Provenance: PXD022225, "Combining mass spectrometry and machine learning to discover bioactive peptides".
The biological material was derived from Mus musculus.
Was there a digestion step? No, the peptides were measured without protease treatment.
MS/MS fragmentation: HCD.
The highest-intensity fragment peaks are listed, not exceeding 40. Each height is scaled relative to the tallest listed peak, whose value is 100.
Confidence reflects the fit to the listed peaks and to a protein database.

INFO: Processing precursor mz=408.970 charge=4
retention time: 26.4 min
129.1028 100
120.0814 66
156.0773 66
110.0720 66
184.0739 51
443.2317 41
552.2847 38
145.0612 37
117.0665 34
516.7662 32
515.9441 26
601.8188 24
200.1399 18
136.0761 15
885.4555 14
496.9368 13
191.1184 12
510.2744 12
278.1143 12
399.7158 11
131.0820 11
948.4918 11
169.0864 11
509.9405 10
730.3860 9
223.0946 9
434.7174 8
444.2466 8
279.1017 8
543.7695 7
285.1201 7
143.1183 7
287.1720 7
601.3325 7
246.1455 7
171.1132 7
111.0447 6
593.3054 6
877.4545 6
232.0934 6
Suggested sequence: SGSAKVAFSAIRSTNH
Posterior probability: 99%
Next best: none
PTMs: none | Elemental formula: C69H113N23O23 | Calculated monoisotopic mass: 1631.8380 Da | Bonds covered: 10 of 15 | Source protein: Cerebellin-1 (Cbln1, Q9R171) | Protein's organism: Mus musculus | Precursor neutral mass: 1631.851 Da | Residues whose order the peaks leave open: A10-N15
Marked peaks: 156.08 -> y1 +H, 399.72 -> y7++, 885.46 -> y8 +S, 443.23 -> y8++, 516.77 -> y9++ +F, 552.28 -> y10++ +A, 601.82 -> y11++ +V, 444.25 -> y12+++ +K, 496.94 -> y14+++ +SA, 515.94 -> y15+++ +G, 145.06 -> b2 +SG, 232.09 -> b3 +S, 601.33 -> b7, 434.72 -> y8-NH3++, 543.77 -> y10-NH3++, 593.31 -> y11-NH3++, 285.12 -> b4-H2O, 730.39 -> b8-H2O, 117.07 -> a2, 143.12 -> VA-CO internal, 171.11 -> VA internal, 200.14 -> AK internal, 287.17 -> SAK internal, 110.07 -> imm H, 120.08 -> imm F